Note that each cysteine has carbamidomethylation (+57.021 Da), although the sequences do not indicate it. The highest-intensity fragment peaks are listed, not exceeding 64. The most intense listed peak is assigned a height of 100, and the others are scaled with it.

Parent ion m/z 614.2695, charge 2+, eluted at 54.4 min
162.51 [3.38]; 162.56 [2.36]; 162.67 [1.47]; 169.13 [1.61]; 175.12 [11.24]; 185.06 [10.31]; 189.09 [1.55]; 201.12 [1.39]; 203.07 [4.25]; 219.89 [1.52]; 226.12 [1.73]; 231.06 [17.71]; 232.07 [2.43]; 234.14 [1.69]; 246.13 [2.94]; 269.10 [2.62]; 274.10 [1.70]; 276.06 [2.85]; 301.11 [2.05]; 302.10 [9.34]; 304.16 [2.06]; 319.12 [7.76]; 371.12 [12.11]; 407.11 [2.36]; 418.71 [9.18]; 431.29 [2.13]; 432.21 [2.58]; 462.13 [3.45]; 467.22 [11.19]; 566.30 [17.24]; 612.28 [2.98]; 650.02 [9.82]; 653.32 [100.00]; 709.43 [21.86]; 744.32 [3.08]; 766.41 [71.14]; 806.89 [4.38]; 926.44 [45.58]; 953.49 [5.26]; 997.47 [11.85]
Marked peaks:
175.12  y1
201.12  internal LS
203.07  a2
231.06  b2
232.07  internal AC
274.10  a3
302.10  b3
304.16  y2
462.13  b4
467.22  y3
566.30  y4
653.32  y5
766.41  y6
926.44  y7
997.47  y8
Best match: DDACLSVYER
Posterior probability: 99%
Other contenders: -
Modifications: only the fixed ones | Chemical formula: C50H78N14O20S | Calculated monoisotopic mass: 1226.5238 Da | Share of listed intensity explained: 72% | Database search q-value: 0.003 | Protein match: MAC-inhibitory protein (cd59a, A0A6P6PQV0) | Observed mass: 1226.524 Da

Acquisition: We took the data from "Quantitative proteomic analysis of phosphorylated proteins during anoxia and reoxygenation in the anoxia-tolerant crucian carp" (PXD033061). The material is from Carassius carassius. Digestion was done with trypsin. Tandem mass spectra were obtained on Q Exactive.